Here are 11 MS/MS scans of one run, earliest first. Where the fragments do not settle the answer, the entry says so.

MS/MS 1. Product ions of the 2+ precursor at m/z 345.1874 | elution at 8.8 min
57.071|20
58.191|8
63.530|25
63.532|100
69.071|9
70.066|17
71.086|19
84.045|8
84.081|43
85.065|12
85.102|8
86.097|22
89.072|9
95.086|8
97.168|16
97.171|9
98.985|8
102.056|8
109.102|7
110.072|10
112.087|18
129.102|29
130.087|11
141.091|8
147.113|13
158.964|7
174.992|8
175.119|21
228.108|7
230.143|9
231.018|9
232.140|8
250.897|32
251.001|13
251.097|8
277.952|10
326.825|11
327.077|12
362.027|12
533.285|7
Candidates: none found

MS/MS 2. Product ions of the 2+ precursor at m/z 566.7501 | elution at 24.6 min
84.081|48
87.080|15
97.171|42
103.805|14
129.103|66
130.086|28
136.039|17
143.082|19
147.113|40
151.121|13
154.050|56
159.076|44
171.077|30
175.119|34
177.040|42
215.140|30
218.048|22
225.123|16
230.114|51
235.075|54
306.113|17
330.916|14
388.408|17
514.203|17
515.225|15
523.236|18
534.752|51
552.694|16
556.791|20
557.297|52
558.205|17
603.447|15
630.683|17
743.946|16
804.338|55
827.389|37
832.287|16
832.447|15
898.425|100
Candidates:
  SM(+15.99)AGNSFSSTK (confidence 0.80)
  anything else (confidence 0.20)
Matched peaks: 147.113 is y1, 827.389 is y8, 898.425 is y9, 523.236 is y10++, 235.075 is b2, 306.113 is b3, 129.103 is y1-H2O, 130.086 is y1-NH3, 171.077 is b2-CH4SO, 534.752 is p-CH4SO++, 84.081 is Imm-K-NH3

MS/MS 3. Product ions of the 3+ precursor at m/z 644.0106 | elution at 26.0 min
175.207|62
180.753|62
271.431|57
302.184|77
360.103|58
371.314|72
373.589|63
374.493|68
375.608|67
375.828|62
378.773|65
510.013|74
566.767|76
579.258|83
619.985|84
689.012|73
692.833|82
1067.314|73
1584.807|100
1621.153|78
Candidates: no reliable match

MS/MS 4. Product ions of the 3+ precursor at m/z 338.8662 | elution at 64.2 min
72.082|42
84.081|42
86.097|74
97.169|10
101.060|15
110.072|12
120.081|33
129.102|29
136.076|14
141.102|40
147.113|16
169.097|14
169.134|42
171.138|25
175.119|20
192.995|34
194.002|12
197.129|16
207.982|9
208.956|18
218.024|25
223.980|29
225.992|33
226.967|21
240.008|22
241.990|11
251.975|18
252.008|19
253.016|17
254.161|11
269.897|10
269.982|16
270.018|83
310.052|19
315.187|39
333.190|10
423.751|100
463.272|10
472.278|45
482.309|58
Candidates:
  APHGLGPIPR (confidence 0.55)
  anything else (confidence 0.45)
Matched peaks: 175.119 is y1, 482.309 is y4, 423.751 is y8++, 472.278 is y9++, 315.187 is y9+++, 169.097 is b2, 254.161 is y2-H2O, 141.102 is a2, 333.190 is p-NH3+++, 86.097 is Imm-L/I, 110.072 is Imm-H

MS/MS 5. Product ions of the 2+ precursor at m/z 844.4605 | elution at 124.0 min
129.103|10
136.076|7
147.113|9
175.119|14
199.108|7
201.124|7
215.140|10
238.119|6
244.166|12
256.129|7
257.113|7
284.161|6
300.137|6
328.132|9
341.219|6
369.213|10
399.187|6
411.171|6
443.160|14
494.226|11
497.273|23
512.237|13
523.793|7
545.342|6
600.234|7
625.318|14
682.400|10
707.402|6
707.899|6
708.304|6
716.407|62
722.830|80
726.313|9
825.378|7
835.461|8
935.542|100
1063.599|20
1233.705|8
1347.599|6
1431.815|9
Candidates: none found

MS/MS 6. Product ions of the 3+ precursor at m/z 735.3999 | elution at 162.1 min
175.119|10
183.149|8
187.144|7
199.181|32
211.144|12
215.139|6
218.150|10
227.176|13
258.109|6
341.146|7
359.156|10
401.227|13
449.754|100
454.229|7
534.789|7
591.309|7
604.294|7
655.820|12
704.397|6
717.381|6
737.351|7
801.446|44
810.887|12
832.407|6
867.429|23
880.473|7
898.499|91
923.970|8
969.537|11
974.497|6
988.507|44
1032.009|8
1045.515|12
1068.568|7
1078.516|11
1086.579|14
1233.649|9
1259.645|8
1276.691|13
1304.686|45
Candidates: no peptide assigned
Several fragments fit a peptide of similar m/z: AADTILFYHQGGVDIGDVDAK (3+, m/z 735.70): 218.150 is y2, 258.109 is b3, 359.156 is b4, 604.294 is y6, 717.381 is y7, 832.407 is y8, 1045.515 is y11

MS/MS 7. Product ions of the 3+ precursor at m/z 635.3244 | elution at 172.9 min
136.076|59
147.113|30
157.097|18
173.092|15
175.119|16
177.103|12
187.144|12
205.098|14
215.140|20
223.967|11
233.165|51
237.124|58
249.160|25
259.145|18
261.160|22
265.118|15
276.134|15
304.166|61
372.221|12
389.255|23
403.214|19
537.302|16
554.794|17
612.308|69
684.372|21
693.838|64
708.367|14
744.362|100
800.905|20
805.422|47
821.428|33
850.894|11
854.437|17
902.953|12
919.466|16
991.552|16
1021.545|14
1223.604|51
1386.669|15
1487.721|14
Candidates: not identified

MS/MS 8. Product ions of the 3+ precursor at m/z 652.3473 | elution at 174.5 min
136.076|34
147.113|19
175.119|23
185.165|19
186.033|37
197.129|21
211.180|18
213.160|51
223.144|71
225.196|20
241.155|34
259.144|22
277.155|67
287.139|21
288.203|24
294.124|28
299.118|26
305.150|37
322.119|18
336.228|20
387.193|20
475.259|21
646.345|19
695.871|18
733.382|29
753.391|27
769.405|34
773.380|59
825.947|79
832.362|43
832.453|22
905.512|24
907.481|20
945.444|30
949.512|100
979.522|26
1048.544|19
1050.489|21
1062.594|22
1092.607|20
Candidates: unassigned

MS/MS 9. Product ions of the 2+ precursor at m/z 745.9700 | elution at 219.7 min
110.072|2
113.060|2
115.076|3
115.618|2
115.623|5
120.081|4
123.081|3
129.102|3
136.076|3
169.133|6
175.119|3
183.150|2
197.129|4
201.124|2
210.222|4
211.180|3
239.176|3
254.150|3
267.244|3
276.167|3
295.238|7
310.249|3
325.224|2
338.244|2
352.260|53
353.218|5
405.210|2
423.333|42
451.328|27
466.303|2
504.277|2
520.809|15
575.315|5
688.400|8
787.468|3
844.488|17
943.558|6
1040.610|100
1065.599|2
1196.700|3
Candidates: no peptide assigned

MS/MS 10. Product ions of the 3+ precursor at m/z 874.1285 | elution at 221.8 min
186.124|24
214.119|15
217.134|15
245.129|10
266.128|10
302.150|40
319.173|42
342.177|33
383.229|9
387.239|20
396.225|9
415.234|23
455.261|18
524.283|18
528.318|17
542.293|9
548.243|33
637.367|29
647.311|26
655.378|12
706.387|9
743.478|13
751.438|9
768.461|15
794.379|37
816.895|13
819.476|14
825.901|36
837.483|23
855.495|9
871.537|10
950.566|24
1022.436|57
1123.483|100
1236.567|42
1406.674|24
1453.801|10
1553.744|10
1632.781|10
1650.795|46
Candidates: unassigned

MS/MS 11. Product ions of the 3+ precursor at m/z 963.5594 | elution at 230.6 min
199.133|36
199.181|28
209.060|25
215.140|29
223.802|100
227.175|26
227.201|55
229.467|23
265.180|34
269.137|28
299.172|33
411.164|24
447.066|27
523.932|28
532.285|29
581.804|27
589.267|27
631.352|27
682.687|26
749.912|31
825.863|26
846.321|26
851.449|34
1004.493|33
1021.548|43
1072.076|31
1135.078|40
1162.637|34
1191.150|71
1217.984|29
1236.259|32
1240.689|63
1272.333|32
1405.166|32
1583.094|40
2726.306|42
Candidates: no peptide assigned

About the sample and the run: The material is from Drosophila melanogaster. S2R+ cells depleted by dsRNA over 6 days, MG132 for 6 h before RIPA lysis; SILAC heavy/light lysates mixed 1:1, in-gel trypsin digestion, C18 StageTips; LC-MS/MS on Q Exactive Plus, MaxQuant quantification. Conditions of this sample: strain: S2R+; material: cells; genotype: control knockdown (lacZ dsRNA). Digested with trypsin. Which instrument and fragmentation? Q Exactive Plus and HCD.